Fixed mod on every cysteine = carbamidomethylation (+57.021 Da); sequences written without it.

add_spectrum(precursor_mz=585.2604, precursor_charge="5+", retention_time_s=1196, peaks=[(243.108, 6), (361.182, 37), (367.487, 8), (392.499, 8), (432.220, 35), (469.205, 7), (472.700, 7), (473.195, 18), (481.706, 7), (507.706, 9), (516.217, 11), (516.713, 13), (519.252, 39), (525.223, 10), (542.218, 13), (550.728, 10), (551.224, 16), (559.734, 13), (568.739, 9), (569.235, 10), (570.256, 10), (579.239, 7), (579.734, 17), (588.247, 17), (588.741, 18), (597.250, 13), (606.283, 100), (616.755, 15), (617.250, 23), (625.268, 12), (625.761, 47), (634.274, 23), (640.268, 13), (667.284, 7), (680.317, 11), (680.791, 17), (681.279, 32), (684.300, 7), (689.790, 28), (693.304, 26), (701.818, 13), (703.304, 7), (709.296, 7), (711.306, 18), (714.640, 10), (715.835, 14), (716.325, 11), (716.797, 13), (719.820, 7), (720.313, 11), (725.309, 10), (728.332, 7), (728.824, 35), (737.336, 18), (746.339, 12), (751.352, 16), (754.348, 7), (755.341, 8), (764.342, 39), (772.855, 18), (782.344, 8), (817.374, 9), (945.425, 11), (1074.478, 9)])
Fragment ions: 243.108 is internal GGQ, 361.182 is y3, 432.220 is y4, 472.700 is b9-H2O²⁺, 473.195 is b9-NH3²⁺, 481.706 is b9²⁺, 516.217 is b10-H2O²⁺, 516.713 is b10-NH3²⁺, 519.252 is y5, 525.223 is b10²⁺, 559.734 is b11-H2O²⁺, 568.739 is b11²⁺, 569.235 is b11²⁺ iso1, 588.247 is b12-H2O²⁺, 588.741 is b12-NH3²⁺, 597.250 is b12²⁺, 606.283 is y6, 616.755 is b13-H2O²⁺, 617.250 is b13-NH3²⁺, 625.761 is b13²⁺, 680.791 is b14-H2O²⁺, 681.279 is b14-NH3²⁺, 689.790 is b14²⁺, 693.304 is y13-NH3²⁺, 701.818 is y13²⁺, 716.797 is b15-NH3²⁺, 725.309 is b15²⁺, 728.332 is y14-H2O²⁺, 728.824 is y14-NH3²⁺, 737.336 is y14²⁺, 746.339 is y7-NH3, 764.342 is y15-NH3²⁺, 772.855 is y15²⁺, 817.374 is y8-NH3, 1074.478 is y10-NH3
Best match: QSGTHHAENSSGGQAASSHEQAR[Deamidated]SSAGER
Probability correct: 40%
Competing matches: none in contention
Observed mass: 2921.266 Da

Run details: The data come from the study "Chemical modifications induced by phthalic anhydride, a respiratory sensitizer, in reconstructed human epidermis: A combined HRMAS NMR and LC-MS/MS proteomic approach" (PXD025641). The analysed material came from Homo sapiens. Conditions of this sample: material: reconstructed human epidermis. The proteins had been digested by trypsin. Acquisition instrument: Q Exactive HF.